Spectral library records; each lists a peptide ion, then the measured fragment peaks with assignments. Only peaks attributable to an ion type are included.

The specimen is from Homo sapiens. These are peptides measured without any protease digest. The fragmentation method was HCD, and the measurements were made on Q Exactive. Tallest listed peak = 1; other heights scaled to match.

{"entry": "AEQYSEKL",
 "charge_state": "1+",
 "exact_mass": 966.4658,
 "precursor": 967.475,
 "peaks": {"84.08": [0.32, "imm K-NH3"],"86.10": [0.19, "imm L/I"],"101.07": [0.38, "imm Q"],"201.09": [0.23, "b2"],"240.13": [0.31, "int. EK-H2O"],"258.14": [0.17, "int. EK"],"260.20": [0.49, "y2"],"292.13": [0.22, "int. QY"],"329.15": [1.00, "b3"],"389.24": [0.25, "y3"],"464.22": [0.22, "a4"],"476.27": [0.70, "y4"],"492.21": [0.48, "b4"],"561.23": [0.16, "b5-H2O"],"579.24": [0.29, "b5"],"639.33": [0.45, "y5"],"690.27": [0.44, "b6-H2O"],"708.28": [0.44, "b6"],"767.39": [0.40, "y6"],"836.38": [0.15, "b7"],"949.47": [0.63, "prec-H2O"]}}
Conf.: 0.99